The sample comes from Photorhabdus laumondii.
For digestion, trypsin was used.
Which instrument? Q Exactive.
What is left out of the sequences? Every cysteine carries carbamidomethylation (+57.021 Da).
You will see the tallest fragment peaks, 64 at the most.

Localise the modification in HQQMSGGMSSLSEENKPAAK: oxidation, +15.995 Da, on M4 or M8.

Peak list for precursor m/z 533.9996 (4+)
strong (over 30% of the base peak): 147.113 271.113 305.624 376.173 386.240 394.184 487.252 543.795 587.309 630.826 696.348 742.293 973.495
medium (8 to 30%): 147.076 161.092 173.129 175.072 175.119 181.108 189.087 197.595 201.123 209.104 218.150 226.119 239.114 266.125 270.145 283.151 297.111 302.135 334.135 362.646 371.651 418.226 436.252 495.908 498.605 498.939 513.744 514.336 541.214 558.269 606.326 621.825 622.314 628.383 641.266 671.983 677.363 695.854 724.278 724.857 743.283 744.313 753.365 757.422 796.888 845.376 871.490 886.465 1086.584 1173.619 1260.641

HQQM(+15.99)SGGMSSLSEENKPAAK, modified at M4. b4++ at 271.113, y13++ at 696.348 and b7 at 742.293 can be matched with the modification on M4, but not with it on M8.

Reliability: 99%
Fragment annotation: 147.076: internal SS-CO; 147.113: y1; 175.072: internal SS; 197.595: b3++; 201.123: y2-NH3; 218.150: y2; 266.125: b2; 271.113: b4++; 305.624: b5-H2O++; 334.135: b6-H2O++; 362.646: b7-H2O++; 371.651: b7++; 376.173: b3-H2O; 386.240: y4; 394.184: b3; 487.252: y9++; 514.336: y5; 541.214: b4; 543.795: y10++; 587.309: y11++; 621.825: y12-H2O++; 622.314: y12-NH3++; 628.383: y6; 630.826: y12++; 696.348: y13++; 724.278: b7-H2O; 724.857: y14++; 742.293: b7; 753.365: y15++; 757.422: y7; 796.888: y16++; 886.465: y8; 973.495: y9; 1086.584: y10; 1173.619: y11; 1260.641: y12